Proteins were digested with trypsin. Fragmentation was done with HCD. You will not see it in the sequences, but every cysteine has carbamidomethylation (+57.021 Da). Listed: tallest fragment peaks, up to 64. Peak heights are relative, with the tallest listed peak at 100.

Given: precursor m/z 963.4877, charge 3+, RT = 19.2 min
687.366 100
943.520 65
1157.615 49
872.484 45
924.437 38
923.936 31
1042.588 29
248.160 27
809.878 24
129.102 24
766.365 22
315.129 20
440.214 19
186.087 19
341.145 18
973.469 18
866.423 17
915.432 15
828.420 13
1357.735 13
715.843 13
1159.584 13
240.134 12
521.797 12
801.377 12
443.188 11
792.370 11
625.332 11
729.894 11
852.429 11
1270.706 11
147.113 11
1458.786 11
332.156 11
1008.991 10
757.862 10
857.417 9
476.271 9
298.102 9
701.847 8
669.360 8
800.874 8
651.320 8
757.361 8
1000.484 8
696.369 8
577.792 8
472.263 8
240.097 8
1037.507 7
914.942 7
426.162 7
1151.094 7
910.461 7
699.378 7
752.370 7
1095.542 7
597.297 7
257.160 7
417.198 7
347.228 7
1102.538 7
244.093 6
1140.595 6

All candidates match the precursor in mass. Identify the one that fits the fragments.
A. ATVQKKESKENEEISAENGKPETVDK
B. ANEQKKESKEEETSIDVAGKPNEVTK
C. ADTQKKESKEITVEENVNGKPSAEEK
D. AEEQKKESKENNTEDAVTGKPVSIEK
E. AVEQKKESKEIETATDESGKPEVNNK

B. The b and y ions that match come to 3 for A, 31 for B, 5 for C, 3 for D and 5 for E.

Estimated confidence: very strong
Explained peaks:
- 129.102: y1-H2O
- 147.113: y1
- 186.087: b2
- 244.093: internal NE
- 248.160: y2
- 257.160: internal QK
- 298.102: b3-NH3
- 315.129: b3
- 341.145: internal PNE
- 347.228: y3
- 417.198: internal TSID
- 426.162: b4-NH3
- 440.214: internal PNEV
- 443.188: b4
- 472.263: y9^2+
- 476.271: y4
- 521.797: y10^2+
- 577.792: b10-H2O^2+
- 651.320: b11^2+
- 669.360: y6-H2O
- 687.366: y6
- 699.378: b6
- 715.843: b12^2+
- 729.894: y14^2+
- 757.361: b13-H2O^2+
- 757.862: b13-H2O^2+ iso1
- 766.365: b13^2+
- 800.874: b14-H2O^2+
- 801.377: b14-H2O^2+ iso1
- 809.878: b14^2+
- 828.420: b7
- 857.417: b15-H2O^2+
- 866.423: b15^2+
- 872.484: y8
- 923.936: b16^2+
- 924.437: b16^2+ iso1
- 943.520: y9
- 973.469: b17^2+
- 1000.484: b18-NH3^2+
- 1008.991: b18^2+
- 1037.507: b19^2+
- 1042.588: y10
- 1095.542: y20^2+
- 1140.595: y11-NH3
- 1157.615: y11
- 1159.584: y21^2+
- 1270.706: y12
- 1357.735: y13
- 1458.786: y14